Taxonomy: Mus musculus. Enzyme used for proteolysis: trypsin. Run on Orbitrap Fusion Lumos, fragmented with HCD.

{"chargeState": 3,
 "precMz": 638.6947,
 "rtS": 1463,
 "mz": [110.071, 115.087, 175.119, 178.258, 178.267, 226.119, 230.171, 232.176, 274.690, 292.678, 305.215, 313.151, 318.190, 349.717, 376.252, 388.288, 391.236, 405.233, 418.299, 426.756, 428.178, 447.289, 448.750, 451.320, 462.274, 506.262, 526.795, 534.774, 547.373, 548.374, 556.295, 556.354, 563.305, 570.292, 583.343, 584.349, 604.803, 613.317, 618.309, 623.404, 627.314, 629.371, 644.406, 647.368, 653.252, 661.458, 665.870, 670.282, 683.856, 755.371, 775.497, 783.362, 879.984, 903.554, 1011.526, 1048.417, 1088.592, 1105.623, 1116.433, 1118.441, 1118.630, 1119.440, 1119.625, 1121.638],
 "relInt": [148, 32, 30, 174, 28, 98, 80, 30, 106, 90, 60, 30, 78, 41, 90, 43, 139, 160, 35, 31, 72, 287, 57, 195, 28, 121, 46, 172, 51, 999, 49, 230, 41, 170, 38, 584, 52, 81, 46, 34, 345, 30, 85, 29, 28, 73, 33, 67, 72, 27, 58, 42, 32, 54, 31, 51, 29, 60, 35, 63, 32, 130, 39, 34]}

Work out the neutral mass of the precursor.
First m/z − 1.00728, then × 3: 1913.062 Da.

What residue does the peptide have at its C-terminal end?
Lysine (K).

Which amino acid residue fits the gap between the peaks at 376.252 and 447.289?
Delta = 71.037; match: alanine (A) (residue mass 71.037).

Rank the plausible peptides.
[TMTpro]-AAHPQSDGANLPK[TMTpro]
Estimated confidence: 99%

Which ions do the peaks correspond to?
{"Imm-H": 110.07, "int. PQ": 226.12, "y2++": 274.69, "b3++": 292.68, "tag ion": 305.22, "int. PQS": 313.15, "b1": 376.25, "b5++": 405.23, "int. PQSD": 428.18, "b2": 447.29, "b6++": 448.75, "y1": 451.32, "b7++": 506.26, "b8++": 534.77, "y2": 548.37, "a3": 556.35, "b9++": 570.29, "b3": 584.35, "b10-H2O++": 618.31, "b10++": 627.31, "y3": 661.46, "y10++": 665.87, "b11++": 683.86, "y4": 775.50, "y6": 903.55, "b7": 1011.53, "y8-NH3": 1088.59, "y8": 1105.62}

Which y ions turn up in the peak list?
y1, y2, y3, y4, y6, y8 and y10.

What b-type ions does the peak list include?
b1, b2, b3, b5, b6, b7, b8, b9, b10 and b11.

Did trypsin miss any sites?
No.

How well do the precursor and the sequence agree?
That is an error of +0.3 ppm, since the calculated m/z is 638.6945.